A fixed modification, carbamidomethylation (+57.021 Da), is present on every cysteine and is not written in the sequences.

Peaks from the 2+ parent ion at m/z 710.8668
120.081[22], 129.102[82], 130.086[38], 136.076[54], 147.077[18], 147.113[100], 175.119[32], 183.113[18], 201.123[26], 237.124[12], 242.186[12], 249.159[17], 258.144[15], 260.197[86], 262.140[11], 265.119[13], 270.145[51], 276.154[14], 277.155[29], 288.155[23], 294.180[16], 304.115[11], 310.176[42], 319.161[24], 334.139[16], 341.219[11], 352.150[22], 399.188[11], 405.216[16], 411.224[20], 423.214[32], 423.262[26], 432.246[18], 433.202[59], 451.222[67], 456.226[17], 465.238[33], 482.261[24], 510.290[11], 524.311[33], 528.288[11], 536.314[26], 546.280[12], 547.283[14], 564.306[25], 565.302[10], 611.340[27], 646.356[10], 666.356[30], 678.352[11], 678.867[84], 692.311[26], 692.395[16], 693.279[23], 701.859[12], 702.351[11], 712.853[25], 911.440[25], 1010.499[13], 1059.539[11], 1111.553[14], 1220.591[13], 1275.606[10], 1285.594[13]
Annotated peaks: y1 +K 147.113; y2 +Y 310.176; y3 +T 411.224; y4 +V 510.290; b8 911.440; b8 2+ 456.226; b9 +V 1010.499; b10 +T 1111.553; y1-H2O 129.102; y1-NH3 130.086; precursor-CH4SO 2+ 678.867; precursor-H2O 2+ 701.859; precursor-NH3 2+ 702.351; immonium Y 136.076
Putative peptide: M(+15.99)NRPAPVEVTYK
Estimated confidence: high, 90%
Mods: oxidation on M1 | Theoretical neutral mass: 1419.7180 Da | Cleavages seen: 4 of 11 | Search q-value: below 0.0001 | Protein match: Protein tyrosine phosphatase type IVA 1 (PTP4A1, Q93096) | Location: 4-15

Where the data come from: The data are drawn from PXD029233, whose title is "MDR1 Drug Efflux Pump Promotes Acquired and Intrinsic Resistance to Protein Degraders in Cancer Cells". The sample was taken from Homo sapiens. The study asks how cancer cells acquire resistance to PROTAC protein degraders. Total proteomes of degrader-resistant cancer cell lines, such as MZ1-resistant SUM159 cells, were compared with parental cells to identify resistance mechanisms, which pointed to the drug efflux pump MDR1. The sample: strain: SUM159; material: cancer cells; resistance: MZ1-resistant; extract: total proteome. Digestion enzyme: trypsin. Fragmentation: HCD.